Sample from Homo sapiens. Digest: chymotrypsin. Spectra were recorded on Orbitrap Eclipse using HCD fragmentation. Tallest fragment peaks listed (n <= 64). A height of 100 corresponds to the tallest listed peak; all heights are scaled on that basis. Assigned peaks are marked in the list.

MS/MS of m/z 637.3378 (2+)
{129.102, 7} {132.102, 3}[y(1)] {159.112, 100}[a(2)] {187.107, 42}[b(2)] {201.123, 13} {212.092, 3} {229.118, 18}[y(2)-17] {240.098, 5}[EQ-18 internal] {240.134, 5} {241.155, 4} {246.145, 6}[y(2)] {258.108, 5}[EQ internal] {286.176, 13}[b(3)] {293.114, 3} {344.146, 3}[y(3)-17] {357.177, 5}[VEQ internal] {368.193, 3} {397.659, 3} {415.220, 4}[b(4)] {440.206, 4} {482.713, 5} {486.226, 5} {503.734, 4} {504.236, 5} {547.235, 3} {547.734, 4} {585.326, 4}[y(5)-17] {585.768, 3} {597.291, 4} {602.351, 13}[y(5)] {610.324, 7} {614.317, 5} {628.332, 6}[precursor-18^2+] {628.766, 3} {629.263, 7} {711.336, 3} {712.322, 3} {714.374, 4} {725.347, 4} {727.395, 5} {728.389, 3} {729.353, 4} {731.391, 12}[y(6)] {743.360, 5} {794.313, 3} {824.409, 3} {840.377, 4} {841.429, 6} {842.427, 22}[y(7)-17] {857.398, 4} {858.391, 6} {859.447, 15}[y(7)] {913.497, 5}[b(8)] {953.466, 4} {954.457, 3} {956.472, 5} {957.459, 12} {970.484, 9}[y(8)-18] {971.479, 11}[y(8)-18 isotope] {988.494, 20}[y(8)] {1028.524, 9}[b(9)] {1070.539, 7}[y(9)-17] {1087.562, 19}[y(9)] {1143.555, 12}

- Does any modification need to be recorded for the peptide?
  Negative.

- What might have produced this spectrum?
  SVVEQEKLDNL, 99%

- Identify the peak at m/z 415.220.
  m/z 415.220: b(4), the first 4 residues (SVVE), charge 1+.